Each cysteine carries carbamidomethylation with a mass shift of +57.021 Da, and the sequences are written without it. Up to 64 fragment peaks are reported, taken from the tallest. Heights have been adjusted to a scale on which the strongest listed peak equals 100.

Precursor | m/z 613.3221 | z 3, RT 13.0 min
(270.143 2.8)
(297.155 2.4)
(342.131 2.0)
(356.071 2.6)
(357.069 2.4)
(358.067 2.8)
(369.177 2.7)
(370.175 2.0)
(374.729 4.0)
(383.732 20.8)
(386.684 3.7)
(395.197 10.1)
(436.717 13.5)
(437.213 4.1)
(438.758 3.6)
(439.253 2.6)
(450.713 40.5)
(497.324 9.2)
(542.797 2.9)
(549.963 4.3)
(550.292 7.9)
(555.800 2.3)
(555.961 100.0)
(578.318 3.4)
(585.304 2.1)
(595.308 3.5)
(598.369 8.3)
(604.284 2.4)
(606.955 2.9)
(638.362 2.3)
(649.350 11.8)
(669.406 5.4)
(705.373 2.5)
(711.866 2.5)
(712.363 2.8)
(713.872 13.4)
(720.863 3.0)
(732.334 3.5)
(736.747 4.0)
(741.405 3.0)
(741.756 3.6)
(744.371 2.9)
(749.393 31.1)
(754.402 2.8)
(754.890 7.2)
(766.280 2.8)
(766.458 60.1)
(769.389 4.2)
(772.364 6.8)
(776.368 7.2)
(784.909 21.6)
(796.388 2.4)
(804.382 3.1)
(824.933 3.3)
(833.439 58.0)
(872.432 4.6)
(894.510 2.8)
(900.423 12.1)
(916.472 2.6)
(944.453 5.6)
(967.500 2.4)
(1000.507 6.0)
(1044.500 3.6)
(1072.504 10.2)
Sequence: TAPAAEAAAPAQPATPRPK with a sodium ion in place of a proton (+21.982 Da); the site is not settled, probable, 90%
From protein: Ribosomal protein S1 family protein (MXAN_3559, Q1D6H1)
Position in protein: 421-439
Protein's organism: Myxococcus xanthus
Neutral mass: 1836.944 Da
Explained peaks: 497.324 [y(4)], 598.369 [y(5)], 669.406 [y(6)], 766.458 [y(7)], 383.732 [y(7)++], 894.510 [y(8)], 638.362 [y(13)++], 713.872 [y(14)++], 749.393 [y(15)++], 784.909 [y(16)++], 833.439 [y(17)++], 555.961 [y(17)+++], 270.143 [b(3)], 776.368 [b(9)], 944.453 [b(11)], 1072.504 [b(12)], 374.729 [y(7)-H2O++], 438.758 [y(8)-H2O++], 439.253 [y(8)-NH3++], 705.373 [y(14)-NH3++], 824.933 [y(17)-NH3++], 297.155 [internal-PAQ]

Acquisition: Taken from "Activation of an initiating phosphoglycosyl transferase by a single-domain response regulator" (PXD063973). The sample derives from Myxococcus xanthus DK 1622. Conditions of this sample: strain: DK1622 background; material: cells. Protease: trypsin. The fragmentation method was HCD, and the measurements were made on Orbitrap Exploris 480.